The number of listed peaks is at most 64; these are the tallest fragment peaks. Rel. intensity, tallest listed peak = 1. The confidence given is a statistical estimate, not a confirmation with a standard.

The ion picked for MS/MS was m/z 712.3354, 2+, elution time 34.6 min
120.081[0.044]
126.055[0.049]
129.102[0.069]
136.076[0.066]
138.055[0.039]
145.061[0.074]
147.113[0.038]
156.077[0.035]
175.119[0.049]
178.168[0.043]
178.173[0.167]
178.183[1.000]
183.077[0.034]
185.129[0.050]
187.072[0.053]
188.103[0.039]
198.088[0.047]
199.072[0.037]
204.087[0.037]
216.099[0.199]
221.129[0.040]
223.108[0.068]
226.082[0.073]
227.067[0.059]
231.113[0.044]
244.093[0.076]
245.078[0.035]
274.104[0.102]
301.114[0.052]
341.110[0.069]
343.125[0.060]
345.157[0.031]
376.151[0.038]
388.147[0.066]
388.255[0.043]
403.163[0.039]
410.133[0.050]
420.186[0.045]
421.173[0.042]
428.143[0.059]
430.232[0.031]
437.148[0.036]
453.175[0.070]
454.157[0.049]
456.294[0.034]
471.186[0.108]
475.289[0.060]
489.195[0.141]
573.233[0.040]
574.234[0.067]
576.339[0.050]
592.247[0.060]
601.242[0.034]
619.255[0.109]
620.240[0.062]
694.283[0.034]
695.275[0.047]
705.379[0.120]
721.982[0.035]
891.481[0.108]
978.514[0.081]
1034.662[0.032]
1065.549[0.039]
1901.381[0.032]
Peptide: EDNSSSVETSGALK (high, 99%)
PTMs: none
Molecular formula: C56H94N16O27
Theoretical neutral mass: 1422.6474 Da
Cleavages seen: 9 of 13
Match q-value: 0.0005
Protein: MKIAA0187 protein (Bms1, Q6ZQH0)
Residues: 659-672
Measured neutral mass: 1422.656 Da
Stretches of unproven order: E1-D2, S6-V7, G11-L13
Identified fragments: 129.102 y1-H2O, 147.113 y1, 227.067 b2-H2O, 245.078 b2, 341.110 b3-H2O, 388.255 y4, 428.143 b4-H2O, 475.289 y5, 576.339 y6, 705.379 y7, 891.481 y9, 978.514 y10, 1065.549 y11

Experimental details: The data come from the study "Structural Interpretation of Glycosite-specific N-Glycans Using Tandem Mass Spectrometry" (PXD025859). Conditions of this sample: organism: Mus musculus; material: brain; treatment: fucosidase. For digestion, trypsin was used. Run on Orbitrap Fusion Lumos, fragmented with HCD.